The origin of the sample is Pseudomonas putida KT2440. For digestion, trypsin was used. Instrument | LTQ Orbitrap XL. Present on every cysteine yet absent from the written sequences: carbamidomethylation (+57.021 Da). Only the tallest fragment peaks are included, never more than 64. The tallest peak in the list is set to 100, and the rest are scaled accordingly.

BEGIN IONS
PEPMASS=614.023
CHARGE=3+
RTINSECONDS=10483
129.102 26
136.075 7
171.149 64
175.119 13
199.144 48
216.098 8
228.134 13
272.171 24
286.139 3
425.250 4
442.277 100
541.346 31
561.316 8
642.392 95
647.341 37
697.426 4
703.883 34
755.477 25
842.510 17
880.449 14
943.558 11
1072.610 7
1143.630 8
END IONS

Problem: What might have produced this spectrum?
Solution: VVLATNVAETSLTVPGIR
Confidence in the match: 99%

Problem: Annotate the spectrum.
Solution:
| m/z | ion |
|---|---|
| 442.277 | y4 |
| 642.392 | y6 |
| 171.149 | a2 |
| 199.144 | b2 |
| 541.346 | y5 |
| 755.477 | y7 |
| 842.510 | y8 |
| 175.119 | y1 |
| 943.558 | y9 |
| 1143.630 | y11 |
| 216.098 | int. TN |
| 1072.610 | y10 |
| 425.250 | y4-NH3 |
| 697.426 | b7 |

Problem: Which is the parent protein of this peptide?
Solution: RNA helicase (hrpA, Q88EC0), residues 349 to 366.

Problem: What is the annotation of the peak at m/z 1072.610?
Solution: The ion at m/z 1072.610 is y10, corresponding to the last 10 residues (ETSLTVPGIR), charge 1+.